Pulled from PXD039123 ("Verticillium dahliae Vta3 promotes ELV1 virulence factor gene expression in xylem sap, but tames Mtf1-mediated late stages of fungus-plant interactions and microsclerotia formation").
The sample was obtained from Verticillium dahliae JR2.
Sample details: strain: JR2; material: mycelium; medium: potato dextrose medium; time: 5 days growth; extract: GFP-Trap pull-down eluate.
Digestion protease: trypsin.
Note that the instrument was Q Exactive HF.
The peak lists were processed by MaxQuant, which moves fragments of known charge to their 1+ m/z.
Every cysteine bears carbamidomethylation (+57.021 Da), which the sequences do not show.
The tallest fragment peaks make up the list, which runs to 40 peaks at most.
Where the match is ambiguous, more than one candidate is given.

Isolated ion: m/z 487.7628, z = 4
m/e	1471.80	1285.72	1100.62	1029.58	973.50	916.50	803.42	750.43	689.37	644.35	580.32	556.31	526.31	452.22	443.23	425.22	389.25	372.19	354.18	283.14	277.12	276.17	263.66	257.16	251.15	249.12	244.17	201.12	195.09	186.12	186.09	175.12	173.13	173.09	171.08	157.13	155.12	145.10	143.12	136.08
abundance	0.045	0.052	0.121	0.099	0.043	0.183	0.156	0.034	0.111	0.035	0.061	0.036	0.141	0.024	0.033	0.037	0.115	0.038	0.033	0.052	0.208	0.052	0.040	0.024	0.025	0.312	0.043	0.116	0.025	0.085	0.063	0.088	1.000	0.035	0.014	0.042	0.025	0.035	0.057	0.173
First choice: SIFEADGKAILNYHLTR - 99%
Elemental formula: C88H138N24O26
Calculated monoisotopic mass: 1947.0214 Da
Precursor mass error: +0.4 ppm
Explained intensity: 80%
Observed mass: 1947.022 Da
Stretches of unproven order: S1-I2, F3-E4, A5-K8
Assigned peaks: 175.12 = y1, 276.17 = y2, 389.25 = y3, 526.31 = y4, 263.66 = y4²⁺, 689.37 = y5, 803.42 = y6, 916.50 = y7, 1029.58 = y8, 1100.62 = y9, 1471.80 = y13, 201.12 = b2, 186.12 = y3-H2O²⁺, 173.13 = a2, 249.12 = int. FE-CO, 251.15 = int. HL, 257.16 = int. GKA, 277.12 = int. FE, 372.19 = int. ADGK, 136.08 = immonium Y